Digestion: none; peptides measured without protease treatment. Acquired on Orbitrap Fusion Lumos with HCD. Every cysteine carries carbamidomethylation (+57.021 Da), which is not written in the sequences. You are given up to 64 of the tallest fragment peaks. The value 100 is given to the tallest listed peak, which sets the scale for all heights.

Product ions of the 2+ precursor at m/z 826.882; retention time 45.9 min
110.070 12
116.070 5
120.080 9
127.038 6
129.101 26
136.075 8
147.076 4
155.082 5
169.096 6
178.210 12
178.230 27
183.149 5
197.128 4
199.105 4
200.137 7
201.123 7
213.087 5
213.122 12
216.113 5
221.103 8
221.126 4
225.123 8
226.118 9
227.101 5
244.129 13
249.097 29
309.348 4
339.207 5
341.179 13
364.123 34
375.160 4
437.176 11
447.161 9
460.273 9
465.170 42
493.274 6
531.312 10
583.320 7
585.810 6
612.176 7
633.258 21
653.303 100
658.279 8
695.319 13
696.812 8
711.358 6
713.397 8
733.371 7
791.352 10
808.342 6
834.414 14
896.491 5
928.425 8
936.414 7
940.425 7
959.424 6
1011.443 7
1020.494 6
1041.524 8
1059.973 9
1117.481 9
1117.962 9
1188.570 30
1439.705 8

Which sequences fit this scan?
[-17.0265]-QHDTPAWTSDAKALE (0.99)

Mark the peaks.
- 110.070: imm(H)
- 221.103: a2
- 249.097: b2
- 364.123: b3
- 437.176: a4
- 447.161: b4-H2O
- 460.273: y4
- 465.170: b4
- 531.312: y5
- 633.258: b6
- 658.279: int PAWTSD
- 696.812: b13^2
- 733.371: y7
- 834.414: y8
- 1020.494: y9
- 1188.570: y11

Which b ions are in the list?
b2, b3, b4, b6 and b13.

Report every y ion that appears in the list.
y4, y5, y7, y8, y9 and y11.